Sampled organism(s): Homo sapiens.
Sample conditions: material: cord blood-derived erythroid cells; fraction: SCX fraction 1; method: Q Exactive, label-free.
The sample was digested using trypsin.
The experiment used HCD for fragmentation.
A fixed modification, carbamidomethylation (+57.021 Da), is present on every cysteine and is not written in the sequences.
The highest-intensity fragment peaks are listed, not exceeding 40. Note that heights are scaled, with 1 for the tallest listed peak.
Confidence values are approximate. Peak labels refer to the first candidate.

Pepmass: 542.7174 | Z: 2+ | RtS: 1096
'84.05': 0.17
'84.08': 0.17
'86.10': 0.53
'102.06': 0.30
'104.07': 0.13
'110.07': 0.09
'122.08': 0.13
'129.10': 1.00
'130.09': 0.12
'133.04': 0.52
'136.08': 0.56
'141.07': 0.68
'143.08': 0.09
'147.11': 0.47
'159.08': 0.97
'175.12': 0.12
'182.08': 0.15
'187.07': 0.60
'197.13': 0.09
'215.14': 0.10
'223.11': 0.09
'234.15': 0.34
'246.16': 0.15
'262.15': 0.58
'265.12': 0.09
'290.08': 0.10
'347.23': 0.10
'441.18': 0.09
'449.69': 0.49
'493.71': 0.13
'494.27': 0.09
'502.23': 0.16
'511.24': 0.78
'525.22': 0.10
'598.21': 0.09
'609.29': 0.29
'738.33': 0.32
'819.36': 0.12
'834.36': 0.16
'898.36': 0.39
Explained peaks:
y1 147.11
y2 234.15
y3 347.23
y4 494.27
y5 609.29
y6 738.33
y7 898.36
y7 2+ 449.69
b2 187.07
y1-H2O 129.10
y1-NH3 130.09
y7-CH4SO 834.36
y7-NH3 2+ 441.18
a2 159.08
internal EC 290.08
imm. E-H2O 84.05
imm. K-NH3 84.08
imm. L/I 86.10
imm. E 102.06
imm. C(cam) 133.04
Leading candidate: GECEDM(ox)LSK
ID confidence: 99%
Not ruled out: none
Chemical formula: C41H69N11O19S2; Error: -0.9 ppm; Matched intensity: 62%; Order not fixed by the main ion series: G1-E2